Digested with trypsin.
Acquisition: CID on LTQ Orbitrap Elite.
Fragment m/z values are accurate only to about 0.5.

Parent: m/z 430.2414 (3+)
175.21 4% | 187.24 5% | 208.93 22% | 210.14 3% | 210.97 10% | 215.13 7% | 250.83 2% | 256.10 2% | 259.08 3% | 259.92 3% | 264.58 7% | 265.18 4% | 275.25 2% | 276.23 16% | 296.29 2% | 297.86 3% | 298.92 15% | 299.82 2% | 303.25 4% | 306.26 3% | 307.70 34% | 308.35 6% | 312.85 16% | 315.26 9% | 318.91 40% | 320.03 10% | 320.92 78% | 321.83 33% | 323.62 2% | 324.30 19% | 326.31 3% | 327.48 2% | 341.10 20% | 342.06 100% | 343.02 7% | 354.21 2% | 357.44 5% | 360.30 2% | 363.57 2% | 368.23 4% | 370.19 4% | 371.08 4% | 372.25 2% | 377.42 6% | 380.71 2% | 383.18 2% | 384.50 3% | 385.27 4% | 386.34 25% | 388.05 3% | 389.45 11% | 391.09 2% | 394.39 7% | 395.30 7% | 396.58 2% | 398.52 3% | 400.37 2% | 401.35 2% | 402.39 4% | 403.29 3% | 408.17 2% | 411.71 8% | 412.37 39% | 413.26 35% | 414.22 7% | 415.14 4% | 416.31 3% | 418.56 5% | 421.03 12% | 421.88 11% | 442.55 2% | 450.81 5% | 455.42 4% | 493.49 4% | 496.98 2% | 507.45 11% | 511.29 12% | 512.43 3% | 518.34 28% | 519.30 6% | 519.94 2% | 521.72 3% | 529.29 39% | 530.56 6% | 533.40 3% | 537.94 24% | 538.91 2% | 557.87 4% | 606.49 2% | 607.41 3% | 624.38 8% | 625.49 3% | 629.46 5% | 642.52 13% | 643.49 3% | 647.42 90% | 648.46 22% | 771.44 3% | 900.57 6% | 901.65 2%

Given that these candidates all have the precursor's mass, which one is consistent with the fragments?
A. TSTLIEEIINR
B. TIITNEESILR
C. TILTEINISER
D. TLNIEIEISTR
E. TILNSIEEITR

E fits best.

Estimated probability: 0.99
Fragment annotation: 175.21 -> y1 | 276.23 -> y2 | 389.45 -> y3 | 518.34 -> y4 | 647.42 -> y5 | 324.30 -> y5++ | 537.94 -> y9++ | 215.13 -> b2 | 529.29 -> b5 | 642.52 -> b6 | 771.44 -> b7 | 386.34 -> b7++ | 900.57 -> b8 | 507.45 -> b9++ | 315.26 -> y5-H2O++ | 312.85 -> b6-H2O++ | 187.24 -> a2 | 519.30 -> y4 iso1 | 643.49 -> b6 iso1 | 648.46 -> y5 iso1 | 901.65 -> b8 iso1